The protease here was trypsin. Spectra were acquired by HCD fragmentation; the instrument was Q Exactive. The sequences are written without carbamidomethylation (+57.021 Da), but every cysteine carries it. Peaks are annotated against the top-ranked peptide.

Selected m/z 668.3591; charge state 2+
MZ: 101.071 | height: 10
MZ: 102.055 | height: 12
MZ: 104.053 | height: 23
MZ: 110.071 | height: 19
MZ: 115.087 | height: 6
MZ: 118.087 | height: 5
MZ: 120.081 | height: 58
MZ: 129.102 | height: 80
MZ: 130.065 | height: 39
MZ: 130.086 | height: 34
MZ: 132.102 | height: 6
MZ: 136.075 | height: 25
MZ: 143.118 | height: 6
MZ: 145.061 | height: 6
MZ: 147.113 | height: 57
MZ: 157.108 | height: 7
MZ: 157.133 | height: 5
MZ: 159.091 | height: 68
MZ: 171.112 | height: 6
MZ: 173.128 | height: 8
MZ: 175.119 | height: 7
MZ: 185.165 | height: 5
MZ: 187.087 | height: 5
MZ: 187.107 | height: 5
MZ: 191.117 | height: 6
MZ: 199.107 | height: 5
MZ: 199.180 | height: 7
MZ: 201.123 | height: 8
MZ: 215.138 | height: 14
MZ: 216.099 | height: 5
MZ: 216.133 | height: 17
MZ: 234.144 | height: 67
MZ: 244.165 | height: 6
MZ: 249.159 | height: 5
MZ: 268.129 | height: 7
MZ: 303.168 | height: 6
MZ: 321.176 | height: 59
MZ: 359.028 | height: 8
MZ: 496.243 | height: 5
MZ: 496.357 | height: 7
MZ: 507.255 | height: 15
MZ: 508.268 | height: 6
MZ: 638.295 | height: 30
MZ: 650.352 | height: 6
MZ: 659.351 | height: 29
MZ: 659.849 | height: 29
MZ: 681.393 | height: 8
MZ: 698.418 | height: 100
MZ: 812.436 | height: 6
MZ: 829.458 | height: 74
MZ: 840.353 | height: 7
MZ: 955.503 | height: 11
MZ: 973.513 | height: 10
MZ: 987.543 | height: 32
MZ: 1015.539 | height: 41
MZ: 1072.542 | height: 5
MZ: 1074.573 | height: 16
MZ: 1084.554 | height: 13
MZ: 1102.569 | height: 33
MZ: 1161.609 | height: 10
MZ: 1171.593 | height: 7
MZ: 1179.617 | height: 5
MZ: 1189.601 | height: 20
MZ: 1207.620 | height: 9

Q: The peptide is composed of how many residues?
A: Peptide length = 11 residues.

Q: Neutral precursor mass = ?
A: Take the m/z, subtract 1.00728, multiply what remains by 2, and you get 1334.704 Da.

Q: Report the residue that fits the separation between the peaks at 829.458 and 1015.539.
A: The observed gap, 186.081, agrees with the residue mass of tryptophan (W), 186.079.

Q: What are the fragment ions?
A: 147.113 y1 +K, 234.144 y2 +S, 321.176 y3 +S, 507.255 y4 +W, 638.295 y5 +M, 840.353 y7 +SD, 496.357 b4, 698.418 b6 +SD, 829.458 b7 +M, 1015.539 b8 +W, 508.268 b8(2+), 1102.569 b9 +S, 1189.601 b10 +S, 129.102 y1-H2O, 130.086 y1-NH3, 216.133 y2-H2O, 303.168 y3-H2O, 681.393 b6-NH3, 812.436 b7-NH3, 1084.554 b9-H2O, 1171.593 b10-H2O, 987.543 a8, 1074.573 a9, 1161.609 a10, 659.351 precursor-H2O(2+), 659.849 precursor-NH3(2+), 173.128 int(LS-CO), 201.123 int(LS), 104.053 Imm-M, 159.091 Imm-W

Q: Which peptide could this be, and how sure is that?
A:
1. RLLLSDMWSSK [0.99]

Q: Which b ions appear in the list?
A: b4, b6, b7, b8, b9 and b10.

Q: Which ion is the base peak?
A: The signal at m/z 698.418 is annotated b6: the first 6 residues (RLLLSD), charge 1+.

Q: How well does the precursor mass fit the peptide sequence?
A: The calculated m/z equals 668.3581; accordingly, the error equals +1.5 ppm.